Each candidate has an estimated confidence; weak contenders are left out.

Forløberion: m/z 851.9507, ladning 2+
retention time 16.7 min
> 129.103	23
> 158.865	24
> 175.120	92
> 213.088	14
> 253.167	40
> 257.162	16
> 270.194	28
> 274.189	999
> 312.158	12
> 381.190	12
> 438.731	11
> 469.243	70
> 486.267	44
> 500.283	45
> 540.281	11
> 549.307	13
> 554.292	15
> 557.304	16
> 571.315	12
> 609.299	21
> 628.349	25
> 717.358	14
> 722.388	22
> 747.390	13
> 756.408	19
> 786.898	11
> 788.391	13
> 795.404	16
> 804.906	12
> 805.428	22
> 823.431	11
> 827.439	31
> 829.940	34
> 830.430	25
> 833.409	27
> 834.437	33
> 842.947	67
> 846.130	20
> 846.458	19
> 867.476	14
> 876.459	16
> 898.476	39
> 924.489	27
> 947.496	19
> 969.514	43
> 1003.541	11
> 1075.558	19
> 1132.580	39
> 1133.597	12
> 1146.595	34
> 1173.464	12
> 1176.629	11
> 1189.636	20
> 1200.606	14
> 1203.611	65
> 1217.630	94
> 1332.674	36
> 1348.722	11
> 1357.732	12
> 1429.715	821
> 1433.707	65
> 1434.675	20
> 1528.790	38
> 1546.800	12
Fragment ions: y1 175.120; internal-PD 213.088; b2-NH3 253.167; y2-NH3 257.162; b2 270.194; y2 274.189; internal-PDV 312.158; b8 2+ 438.731; y4-NH3 469.243; y4 486.267; b4 500.283; y5-NH3 540.281; b5-NH3 554.292; y5 557.304; b5 571.315; y6 628.349; y14 2+ 717.358; y7 756.408; y15-NH3 2+ 786.898; b7-NH3 788.391; y15 2+ 795.404; b7 805.428; y8 827.439; prec-H2O 2+ 842.947; b8 876.459; y9 898.476; b9 947.496; y10 969.514; b10 1075.558; y11 1132.580; b11 1146.595; a12 1189.636; b12-NH3 1200.606; y12 1203.611; b12 1217.630; y13 1332.674; b14 1429.715; y14 1433.707; b15 1528.790
Candidate sequences:
* LRTEAYAAAQAAPDVR, probability 99%
PTMs: none | Chemical formula: C73H119N23O24 | Bonds covered: 14 of 15 | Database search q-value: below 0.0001 | Species: Nitratidesulfovibrio vulgaris | Residues the ladder does not order: P13-D14

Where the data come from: Species listed for the study: Nitratidesulfovibrio vulgaris str. Hildenborough and Methanococcus maripaludis S2. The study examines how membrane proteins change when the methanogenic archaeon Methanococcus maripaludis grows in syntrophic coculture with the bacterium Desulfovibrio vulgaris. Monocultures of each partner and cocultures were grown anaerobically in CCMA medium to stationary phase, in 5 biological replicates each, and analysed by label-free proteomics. Sample details: material: whole cells; medium: CCMA medium, anaerobic, 37 °C; time: stationary phase. Proteins were proteolysed with trypsin. Precursors were fragmented using HCD; instrument: Orbitrap Exploris 480.